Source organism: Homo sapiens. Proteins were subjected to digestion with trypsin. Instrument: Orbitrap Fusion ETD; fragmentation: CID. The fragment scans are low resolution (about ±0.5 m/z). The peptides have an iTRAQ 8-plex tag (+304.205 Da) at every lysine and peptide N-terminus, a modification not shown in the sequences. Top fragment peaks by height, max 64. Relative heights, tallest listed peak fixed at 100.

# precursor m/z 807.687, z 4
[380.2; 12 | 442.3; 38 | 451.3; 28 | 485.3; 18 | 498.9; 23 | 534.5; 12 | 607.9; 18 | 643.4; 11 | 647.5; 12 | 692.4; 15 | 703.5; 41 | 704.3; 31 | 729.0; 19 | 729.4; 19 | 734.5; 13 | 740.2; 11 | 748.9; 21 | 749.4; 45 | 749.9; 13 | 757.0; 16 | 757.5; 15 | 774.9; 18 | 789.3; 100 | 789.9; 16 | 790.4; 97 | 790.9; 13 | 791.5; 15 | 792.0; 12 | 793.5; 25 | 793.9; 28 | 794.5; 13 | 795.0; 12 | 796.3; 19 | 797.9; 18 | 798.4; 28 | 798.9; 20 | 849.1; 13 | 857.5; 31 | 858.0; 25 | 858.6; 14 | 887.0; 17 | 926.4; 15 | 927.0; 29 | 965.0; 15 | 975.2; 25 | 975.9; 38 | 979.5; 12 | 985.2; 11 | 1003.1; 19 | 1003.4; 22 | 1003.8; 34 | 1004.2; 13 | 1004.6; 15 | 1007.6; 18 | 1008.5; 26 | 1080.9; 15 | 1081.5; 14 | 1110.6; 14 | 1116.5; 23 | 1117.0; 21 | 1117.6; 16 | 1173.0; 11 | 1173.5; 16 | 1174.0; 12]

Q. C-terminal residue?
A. Lysine, symbol K.

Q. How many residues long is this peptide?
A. 19 residues.

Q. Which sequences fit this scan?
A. SDLEMQYETLQEELM[Oxidation]ALKK
Reliability: firm

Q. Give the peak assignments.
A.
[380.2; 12 ? | 442.3; 38 y2++ | 451.3; 28 y1 | 485.3; 18 ? | 498.9; 23 ? | 534.5; 12 y4++ | 607.9; 18 ? | 643.4; 11 ? | 647.5; 12 ? | 692.4; 15 ? | 703.5; 41 ? | 704.3; 31 ? | 729.0; 19 ? | 729.4; 19 ? | 734.5; 13 ? | 740.2; 11 ? | 748.9; 21 ? | 749.4; 45 b4 | 749.9; 13 ? | 757.0; 16 ? | 757.5; 15 ? | 774.9; 18 ? | 789.3; 100 ? | 789.9; 16 ? | 790.4; 97 ? | 790.9; 13 ? | 791.5; 15 ? | 792.0; 12 ? | 793.5; 25 ? | 793.9; 28 ? | 794.5; 13 ? | 795.0; 12 ? | 796.3; 19 ? | 797.9; 18 ? | 798.4; 28 ? | 798.9; 20 ? | 849.1; 13 ? | 857.5; 31 y9++ | 858.0; 25 ? | 858.6; 14 ? | 887.0; 17 ? | 926.4; 15 ? | 927.0; 29 ? | 965.0; 15 ? | 975.2; 25 ? | 975.9; 38 ? | 979.5; 12 ? | 985.2; 11 ? | 1003.1; 19 ? | 1003.4; 22 ? | 1003.8; 34 ? | 1004.2; 13 ? | 1004.6; 15 ? | 1007.6; 18 b14++ | 1008.5; 26 b6 | 1080.9; 15 b15++ | 1081.5; 14 ? | 1110.6; 14 y13++ | 1116.5; 23 b16++ | 1117.0; 21 ? | 1117.6; 16 ? | 1173.0; 11 b17++ | 1173.5; 16 ? | 1174.0; 12 ?]

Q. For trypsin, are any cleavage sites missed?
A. 1 left uncut: after K18.

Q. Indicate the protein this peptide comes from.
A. Keratin, type I cytoskeletal 9 (KRT9, P35527), residues 272 to 290.

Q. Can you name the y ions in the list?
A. y1, y2, y4, y9 and y13.